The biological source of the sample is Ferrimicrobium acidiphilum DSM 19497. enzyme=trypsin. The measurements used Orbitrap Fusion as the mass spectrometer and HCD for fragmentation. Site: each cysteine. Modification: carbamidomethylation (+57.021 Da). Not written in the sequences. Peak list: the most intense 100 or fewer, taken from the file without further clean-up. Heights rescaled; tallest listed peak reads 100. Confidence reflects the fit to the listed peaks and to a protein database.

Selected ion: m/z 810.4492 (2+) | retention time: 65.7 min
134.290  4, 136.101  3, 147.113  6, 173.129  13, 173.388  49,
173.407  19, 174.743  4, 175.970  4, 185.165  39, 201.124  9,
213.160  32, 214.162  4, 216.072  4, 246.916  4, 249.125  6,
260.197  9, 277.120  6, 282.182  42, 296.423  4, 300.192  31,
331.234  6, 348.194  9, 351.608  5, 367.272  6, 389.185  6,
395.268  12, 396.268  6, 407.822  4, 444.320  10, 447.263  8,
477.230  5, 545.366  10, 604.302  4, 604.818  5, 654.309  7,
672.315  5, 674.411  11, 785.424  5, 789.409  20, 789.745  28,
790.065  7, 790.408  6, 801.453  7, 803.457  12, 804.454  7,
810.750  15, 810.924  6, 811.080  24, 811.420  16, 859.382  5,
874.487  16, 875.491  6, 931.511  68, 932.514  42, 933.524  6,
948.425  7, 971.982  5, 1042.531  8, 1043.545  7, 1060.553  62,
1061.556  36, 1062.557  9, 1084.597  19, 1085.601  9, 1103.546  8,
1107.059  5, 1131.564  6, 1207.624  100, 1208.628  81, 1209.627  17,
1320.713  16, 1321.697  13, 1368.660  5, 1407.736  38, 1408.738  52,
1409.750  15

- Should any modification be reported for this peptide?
  The answer is no.

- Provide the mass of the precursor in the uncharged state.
  Neutral mass: 1618.884 Da; formula: (m/z − 1.00728) × 2.

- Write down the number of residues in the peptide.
  15 residues.

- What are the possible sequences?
  VLSIFEGAEETLALK
Assignment confidence: 99%

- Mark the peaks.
  y1: 147.113
int(LS-CO): 173.129
a2: 185.165
int(LS): 201.124
b2: 213.160
b2 isotope: 214.162
int(FE-CO): 249.125
y2: 260.197
int(FE): 277.120
b3-H2O: 282.182
b3: 300.192
y3: 331.234
int(SIF): 348.194
b4-H2O: 395.268
b4-H2O isotope: 396.268
y4: 444.320
y5: 545.366
y6: 674.411
prec-H2O++: 801.453
y7: 803.457
y7 isotope: 804.454
y8: 874.487
y8 isotope: 875.491
y9: 931.511
y9 isotope: 932.514
y9 2nd isotope: 933.524
y10-H2O: 1042.531
y10: 1060.553
y10 isotope: 1061.556
y10 2nd isotope: 1062.557
y11: 1207.624
y11 isotope: 1208.628
y11 2nd isotope: 1209.627
y12: 1320.713
y13: 1407.736
y13 isotope: 1408.738
y13 2nd isotope: 1409.750

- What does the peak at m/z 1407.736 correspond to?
  The ion y13 gives the peak at m/z 1407.736; it corresponds to the last 13 residues (SIFEGAEETLALK), charge 1+.

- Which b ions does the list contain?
  b2 and b3.

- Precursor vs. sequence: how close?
  Compared with the calculated m/z (810.4482), the error amounts to +1.3 ppm.

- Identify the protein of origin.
  Acyl-CoA dehydrogenase (mmgC2, A0A0D8FX33), residues 496 to 510.